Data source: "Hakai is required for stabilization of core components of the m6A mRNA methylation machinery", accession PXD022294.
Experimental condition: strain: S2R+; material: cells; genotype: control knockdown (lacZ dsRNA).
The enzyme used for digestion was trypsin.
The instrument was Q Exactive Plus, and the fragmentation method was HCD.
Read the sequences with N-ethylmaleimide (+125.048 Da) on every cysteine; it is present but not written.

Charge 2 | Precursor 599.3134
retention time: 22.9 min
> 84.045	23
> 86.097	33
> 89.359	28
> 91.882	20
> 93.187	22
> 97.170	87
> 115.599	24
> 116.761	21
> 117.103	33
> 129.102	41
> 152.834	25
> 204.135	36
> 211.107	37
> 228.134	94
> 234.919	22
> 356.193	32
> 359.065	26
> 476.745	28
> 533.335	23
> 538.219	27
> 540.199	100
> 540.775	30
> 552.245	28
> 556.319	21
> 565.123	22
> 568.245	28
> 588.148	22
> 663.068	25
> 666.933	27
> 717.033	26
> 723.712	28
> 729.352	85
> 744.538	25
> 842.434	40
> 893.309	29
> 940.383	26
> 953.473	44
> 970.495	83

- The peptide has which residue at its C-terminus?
  That is lysine (K).

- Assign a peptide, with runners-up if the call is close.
  VQQISQ[Deamidated]TAHGK (confidence 0.90)

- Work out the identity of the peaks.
  immonium Q-NH3 84.045, immonium L/I 86.097, y1-H2O+ 129.102, y2+ 204.135, b2-NH3+ 211.107, b2+ 228.134, b3+ 356.193, y9-H2O++ 476.745, y10-H2O++ 540.775, y7+ 729.352, y8+ 842.434, y9-NH3+ 953.473, y9+ 970.495

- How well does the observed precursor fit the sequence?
  Expected m/z 599.3148; deviation -2.3 ppm.